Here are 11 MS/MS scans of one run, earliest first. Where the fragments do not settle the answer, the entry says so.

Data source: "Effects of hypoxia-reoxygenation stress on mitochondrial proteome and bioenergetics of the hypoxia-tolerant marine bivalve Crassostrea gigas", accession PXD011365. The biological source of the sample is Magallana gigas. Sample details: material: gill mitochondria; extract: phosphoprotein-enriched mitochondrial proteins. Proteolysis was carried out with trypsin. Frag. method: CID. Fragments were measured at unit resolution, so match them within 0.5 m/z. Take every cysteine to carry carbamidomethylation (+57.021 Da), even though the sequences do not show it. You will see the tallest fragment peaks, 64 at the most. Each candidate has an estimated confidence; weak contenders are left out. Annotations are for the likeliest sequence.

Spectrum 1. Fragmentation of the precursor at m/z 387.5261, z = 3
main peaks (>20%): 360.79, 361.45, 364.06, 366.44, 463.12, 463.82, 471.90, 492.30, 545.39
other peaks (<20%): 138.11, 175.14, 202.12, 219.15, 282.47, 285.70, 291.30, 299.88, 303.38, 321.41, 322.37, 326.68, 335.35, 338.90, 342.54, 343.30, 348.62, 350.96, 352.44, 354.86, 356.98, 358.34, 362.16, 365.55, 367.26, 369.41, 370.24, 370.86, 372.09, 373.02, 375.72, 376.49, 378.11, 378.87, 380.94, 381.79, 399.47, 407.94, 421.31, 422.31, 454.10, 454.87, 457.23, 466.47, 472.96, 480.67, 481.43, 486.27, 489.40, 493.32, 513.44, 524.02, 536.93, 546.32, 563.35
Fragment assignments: 175.14 is y1; 421.31 is y3; 492.30 is y4; 563.35 is y5; 407.94 is y7²⁺; 471.90 is y8²⁺; 545.39 is y9²⁺; 364.06 is y9³⁺; 219.15 is b2; 299.88 is b5²⁺; 335.35 is b6²⁺; 370.86 is b7²⁺; 422.31 is y3 M+1; 493.32 is y4 M+1
Possible identities:
1) AM(ox)QNHAAVFR, 99%
Share of listed intensity explained: 30%
Bonds covered: 7 of 9
Precursor neutral mass: 1159.556 Da

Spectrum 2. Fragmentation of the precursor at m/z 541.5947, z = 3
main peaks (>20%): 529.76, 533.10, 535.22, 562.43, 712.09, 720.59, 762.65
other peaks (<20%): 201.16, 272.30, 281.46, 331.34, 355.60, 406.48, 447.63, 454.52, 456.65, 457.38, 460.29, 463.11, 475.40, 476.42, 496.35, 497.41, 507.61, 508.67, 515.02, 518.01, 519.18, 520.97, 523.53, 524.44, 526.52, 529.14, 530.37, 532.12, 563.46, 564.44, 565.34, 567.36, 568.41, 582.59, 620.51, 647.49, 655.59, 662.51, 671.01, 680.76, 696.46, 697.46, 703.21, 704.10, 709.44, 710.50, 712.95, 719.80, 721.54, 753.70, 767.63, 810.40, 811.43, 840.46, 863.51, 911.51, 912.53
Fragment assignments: 331.34 is y3; 460.29 is y4; 529.76 is y10²⁺; 655.59 is y12²⁺; 712.09 is y13²⁺; 762.65 is y14²⁺; 201.16 is b2; 662.51 is b6; 696.46 is b13²⁺
Possible identities:
1) VTINHPEGGEEEVGR, 70%
Precursor neutral mass: 1621.762 Da

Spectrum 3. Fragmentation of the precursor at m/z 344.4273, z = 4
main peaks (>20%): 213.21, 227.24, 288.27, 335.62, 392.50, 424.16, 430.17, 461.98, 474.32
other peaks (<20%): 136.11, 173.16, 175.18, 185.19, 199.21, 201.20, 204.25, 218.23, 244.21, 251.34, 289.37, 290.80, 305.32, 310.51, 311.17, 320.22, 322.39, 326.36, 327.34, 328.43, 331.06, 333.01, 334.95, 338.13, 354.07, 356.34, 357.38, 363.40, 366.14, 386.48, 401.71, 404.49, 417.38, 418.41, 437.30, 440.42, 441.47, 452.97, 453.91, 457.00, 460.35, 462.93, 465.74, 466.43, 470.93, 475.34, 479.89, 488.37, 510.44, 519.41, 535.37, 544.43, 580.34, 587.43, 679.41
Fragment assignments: none
Possible identities: not identified
Precursor neutral mass: 1373.680 Da

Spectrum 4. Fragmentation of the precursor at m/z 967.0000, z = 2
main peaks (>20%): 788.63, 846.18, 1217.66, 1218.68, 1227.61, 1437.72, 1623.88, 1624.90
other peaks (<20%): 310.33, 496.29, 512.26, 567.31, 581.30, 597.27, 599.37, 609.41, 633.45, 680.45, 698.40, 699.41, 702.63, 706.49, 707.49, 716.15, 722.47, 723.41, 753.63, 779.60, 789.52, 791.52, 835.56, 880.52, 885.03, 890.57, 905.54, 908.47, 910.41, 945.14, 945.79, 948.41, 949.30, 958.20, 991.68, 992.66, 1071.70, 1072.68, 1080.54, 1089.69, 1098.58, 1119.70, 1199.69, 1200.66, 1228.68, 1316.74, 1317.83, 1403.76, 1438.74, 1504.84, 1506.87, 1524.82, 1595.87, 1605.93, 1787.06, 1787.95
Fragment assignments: none
Possible identities: unknown
Precursor neutral mass: 1931.985 Da

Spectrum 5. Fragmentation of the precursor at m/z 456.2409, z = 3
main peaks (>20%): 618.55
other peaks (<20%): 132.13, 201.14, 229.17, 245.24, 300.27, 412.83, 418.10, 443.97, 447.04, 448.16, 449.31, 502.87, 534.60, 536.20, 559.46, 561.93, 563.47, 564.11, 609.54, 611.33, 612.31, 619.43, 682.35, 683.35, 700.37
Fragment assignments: 561.93 is b9²⁺; 618.55 is b10²⁺; 609.54 is b10-H2O²⁺
Possible identities:
1) KFMEKPETMLL, 75%
Precursor neutral mass: 1365.701 Da

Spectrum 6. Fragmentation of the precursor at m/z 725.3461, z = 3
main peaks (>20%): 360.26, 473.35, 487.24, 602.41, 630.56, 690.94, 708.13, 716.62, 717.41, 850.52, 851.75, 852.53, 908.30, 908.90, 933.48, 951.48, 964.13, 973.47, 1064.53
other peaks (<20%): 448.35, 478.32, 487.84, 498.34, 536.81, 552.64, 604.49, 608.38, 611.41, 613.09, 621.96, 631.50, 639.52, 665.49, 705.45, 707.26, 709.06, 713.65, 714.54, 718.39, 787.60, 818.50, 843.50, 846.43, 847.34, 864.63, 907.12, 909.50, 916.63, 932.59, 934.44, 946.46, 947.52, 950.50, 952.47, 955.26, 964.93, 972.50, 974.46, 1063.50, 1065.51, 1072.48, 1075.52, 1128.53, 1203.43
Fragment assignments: none
Possible identities: no reliable match
Precursor neutral mass: 2173.016 Da

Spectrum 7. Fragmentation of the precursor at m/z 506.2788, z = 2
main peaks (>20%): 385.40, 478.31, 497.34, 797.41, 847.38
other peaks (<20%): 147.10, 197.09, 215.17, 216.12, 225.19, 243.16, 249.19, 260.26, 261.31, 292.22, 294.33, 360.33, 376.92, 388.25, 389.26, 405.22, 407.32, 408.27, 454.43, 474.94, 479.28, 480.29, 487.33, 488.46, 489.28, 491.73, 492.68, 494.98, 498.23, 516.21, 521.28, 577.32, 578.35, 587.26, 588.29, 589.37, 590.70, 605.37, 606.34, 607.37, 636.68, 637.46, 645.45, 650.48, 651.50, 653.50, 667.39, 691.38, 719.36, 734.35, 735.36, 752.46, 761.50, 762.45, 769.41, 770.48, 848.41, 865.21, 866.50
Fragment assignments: 147.10 is y1; 294.33 is y2; 606.34 is y5; 388.25 is b3-H2O; 847.38 is b7-H2O; 249.19 is a2; 497.34 is precursor-H2O²⁺; 389.26 is b3-H2O M+1; 607.37 is y5 M+1
Possible identities:
1) YLEVVNFK, 30%
2) YQDVLVFK, 30%
More than one sequence is compatible with the scan.
Precursor neutral mass: 1010.543 Da

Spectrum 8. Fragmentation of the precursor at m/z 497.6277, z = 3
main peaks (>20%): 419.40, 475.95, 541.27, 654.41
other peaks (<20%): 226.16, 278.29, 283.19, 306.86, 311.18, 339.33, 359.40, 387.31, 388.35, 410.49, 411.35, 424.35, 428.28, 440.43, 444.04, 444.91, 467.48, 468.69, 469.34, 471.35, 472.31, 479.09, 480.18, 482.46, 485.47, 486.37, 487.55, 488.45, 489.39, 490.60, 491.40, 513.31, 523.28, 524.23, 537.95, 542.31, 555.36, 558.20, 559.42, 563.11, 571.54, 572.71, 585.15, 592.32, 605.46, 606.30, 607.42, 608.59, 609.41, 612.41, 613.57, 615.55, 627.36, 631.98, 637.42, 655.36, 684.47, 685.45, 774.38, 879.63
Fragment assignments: 555.36 is y5; 612.41 is y6; 419.40 is y8²⁺; 475.95 is y9²⁺; 428.28 is b4; 541.27 is b5; 654.41 is b6; 879.63 is b8; 542.31 is b5 M+1; 613.57 is y6 M+1; 655.36 is b6 M+1
Possible identities:
1) LGQEILPQGPVALR, 90%
Share of listed intensity explained: 53%
Bonds covered: 5 of 13
Precursor neutral mass: 1489.861 Da

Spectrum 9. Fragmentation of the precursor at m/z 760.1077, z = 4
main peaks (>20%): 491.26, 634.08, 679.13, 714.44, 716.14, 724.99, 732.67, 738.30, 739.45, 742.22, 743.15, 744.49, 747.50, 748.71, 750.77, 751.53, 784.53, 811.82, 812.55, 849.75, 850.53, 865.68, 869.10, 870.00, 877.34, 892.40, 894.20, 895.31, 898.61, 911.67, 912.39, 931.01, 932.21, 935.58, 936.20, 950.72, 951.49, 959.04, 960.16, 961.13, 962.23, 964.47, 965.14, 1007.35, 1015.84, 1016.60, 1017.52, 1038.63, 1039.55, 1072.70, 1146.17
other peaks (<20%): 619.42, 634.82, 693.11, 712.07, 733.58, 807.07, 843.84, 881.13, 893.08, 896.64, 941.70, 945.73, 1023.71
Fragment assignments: 491.26 is y5; 619.42 is y6; 747.50 is y7; 811.82 is b14²⁺; 869.10 is b15²⁺; 950.72 is b16²⁺; 1072.70 is b18²⁺; 1146.17 is b19²⁺; 877.34 is y8-NH3; 738.30 is b6-NH3; 1015.84 is y18²⁺ or b17²⁺
Possible identities:
1) KYEYNGPRDETGIVNYMIM(ox)QQGEASK, 85%
Share of listed intensity explained: 20%
Bonds covered: 7 of 25
Precursor neutral mass: 3036.402 Da

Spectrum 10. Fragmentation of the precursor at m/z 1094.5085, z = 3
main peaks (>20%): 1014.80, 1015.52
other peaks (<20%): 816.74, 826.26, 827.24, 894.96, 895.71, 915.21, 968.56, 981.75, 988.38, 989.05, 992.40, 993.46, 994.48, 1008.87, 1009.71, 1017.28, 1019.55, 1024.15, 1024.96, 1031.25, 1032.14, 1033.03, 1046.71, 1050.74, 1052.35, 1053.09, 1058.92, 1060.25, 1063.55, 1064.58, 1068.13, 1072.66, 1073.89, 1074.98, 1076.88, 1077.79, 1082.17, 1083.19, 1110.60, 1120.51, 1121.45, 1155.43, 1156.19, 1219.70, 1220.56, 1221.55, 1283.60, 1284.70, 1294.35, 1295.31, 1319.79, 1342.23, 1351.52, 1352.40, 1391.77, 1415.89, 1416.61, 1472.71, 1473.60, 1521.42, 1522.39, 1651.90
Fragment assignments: none
Possible identities: none found
Precursor neutral mass: 3280.504 Da

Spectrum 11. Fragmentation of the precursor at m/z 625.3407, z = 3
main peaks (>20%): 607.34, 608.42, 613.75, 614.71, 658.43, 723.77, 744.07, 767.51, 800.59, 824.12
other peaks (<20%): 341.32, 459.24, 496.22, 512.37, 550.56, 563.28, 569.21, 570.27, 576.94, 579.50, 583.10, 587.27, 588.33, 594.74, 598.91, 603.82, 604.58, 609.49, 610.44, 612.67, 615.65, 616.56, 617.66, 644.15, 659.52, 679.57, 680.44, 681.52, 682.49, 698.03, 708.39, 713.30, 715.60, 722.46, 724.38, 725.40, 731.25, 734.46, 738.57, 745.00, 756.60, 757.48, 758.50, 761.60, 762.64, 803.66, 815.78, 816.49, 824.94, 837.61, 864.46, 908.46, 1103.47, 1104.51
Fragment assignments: 459.24 is y4; 587.27 is y5; 658.43 is y6; 723.77 is y13²⁺; 767.51 is y14²⁺; 824.12 is y15²⁺; 341.32 is b3; 1103.47 is b10; 708.39 is b13²⁺; 744.07 is b14²⁺; 800.59 is b15²⁺; 864.46 is b16²⁺; 569.21 is y5-H2O; 659.52 is y6 M+1; 1104.51 is b10 M+1
Possible identities:
1) NLISVQGFEDIAQALQK, 99%
Share of listed intensity explained: 36%
Bonds covered: 10 of 16
Precursor neutral mass: 1873.000 Da